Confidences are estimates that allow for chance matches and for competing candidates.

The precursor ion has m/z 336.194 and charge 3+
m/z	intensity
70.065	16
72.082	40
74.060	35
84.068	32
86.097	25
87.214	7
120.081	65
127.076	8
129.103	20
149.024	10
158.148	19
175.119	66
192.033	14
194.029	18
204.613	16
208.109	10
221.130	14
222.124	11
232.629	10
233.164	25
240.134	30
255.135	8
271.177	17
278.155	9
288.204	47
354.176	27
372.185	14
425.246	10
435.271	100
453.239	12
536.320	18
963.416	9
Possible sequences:
#1 EKNVTFIR, probability 0.99
Modifications: none
Chemical formula: C45H75N13O13
Matched intensity: 64%
Measured neutral mass: 1005.560 Da
Residues whose order the peaks leave open: E1-N3
Assigned peaks: 435.271 is y3; 175.119 is y1; 120.081 is Imm-F; 288.204 is y2; 72.082 is Imm-V; 74.060 is Imm-T; 240.134 is b2-18; 354.176 is b3-18; 86.097 is Imm-L/I; 536.320 is y4; 271.177 is y2-17; 372.185 is b3

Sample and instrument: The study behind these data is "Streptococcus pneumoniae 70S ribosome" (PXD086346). The biological source of the sample is Streptococcus pneumoniae TIGR4. Digestion enzyme: trypsin. The data come from Q Exactive HF.